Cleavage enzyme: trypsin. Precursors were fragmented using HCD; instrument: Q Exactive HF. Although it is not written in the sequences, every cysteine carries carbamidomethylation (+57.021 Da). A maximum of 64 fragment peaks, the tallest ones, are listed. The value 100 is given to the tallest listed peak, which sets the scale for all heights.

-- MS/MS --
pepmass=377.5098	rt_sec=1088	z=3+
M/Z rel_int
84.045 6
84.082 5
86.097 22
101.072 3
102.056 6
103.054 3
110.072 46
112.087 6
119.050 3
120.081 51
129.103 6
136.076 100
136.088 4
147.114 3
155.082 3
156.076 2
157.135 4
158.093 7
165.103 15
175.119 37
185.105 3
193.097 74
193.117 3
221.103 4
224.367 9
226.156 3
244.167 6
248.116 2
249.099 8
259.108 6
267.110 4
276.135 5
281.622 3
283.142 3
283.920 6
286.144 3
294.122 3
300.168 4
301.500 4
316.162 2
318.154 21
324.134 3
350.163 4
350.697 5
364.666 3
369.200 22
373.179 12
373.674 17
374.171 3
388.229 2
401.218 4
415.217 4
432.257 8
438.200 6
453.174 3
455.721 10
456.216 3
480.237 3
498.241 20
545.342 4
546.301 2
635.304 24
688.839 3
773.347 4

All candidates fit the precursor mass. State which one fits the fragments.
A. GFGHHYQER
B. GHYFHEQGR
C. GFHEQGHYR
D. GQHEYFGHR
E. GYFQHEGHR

Answer: E

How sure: 98%
Peak labels:
imm E-H2O: 84.05
imm Q: 101.07
imm E: 102.06
imm H: 110.07
imm R-NH3: 112.09
imm F: 120.08
imm Y: 136.08
y1-NH3: 158.09
y1: 175.12
y3²⁺: 185.11
a2: 193.10
internal-HE-H2O: 249.10
internal-HE: 267.11
internal-FQ: 276.14
y5²⁺: 318.15
y3: 369.20
y6-H2O²⁺: 373.18
y6-NH3²⁺: 373.67
y7²⁺: 455.72
y4-H2O: 480.24
y4: 498.24
y5: 635.30